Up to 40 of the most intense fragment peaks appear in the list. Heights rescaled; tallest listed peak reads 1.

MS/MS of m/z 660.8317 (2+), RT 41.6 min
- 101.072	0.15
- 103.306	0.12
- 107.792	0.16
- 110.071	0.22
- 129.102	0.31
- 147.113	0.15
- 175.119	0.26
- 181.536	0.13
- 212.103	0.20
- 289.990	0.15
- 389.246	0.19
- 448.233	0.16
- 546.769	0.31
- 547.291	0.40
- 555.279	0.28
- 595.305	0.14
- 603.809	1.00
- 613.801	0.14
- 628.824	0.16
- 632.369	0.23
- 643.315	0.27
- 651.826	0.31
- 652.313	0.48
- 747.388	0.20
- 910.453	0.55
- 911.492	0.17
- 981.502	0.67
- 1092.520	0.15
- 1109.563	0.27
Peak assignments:
ion	m/z
imm Q	101.072
y1	175.119
b2	212.103
y3	389.246
y9-NH3^2	546.769
y9^2	555.279
y10-NH3^2	595.305
y10^2	603.809
y5	632.369
prec-H2O^2	651.826
prec-NH3^2	652.313
y6	747.388
y7	910.453
y8	981.502
y9-NH3	1092.520
y9	1109.563
Leading candidate: NPQAYDKDLTR 99%
Modified residues: none; Theoretical neutral mass: 1319.6470 Da; Matched intensity: 68%; Bond coverage: 8 of 10; Neutral mass: 1319.649 Da; Order not shown by the fragments: K7-D8, L9-T10

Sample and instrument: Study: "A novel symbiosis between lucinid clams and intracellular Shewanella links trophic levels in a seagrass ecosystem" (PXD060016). Sample conditions: organism: Loripes orbiculatus with symbionts (Candidatus Thiodiazotropha taylori, Shewanella sp.); material: gill tissue; setting: intertidal seagrass sediment. Protein cleavage by trypsin. These are HCD spectra acquired on Q Exactive HF.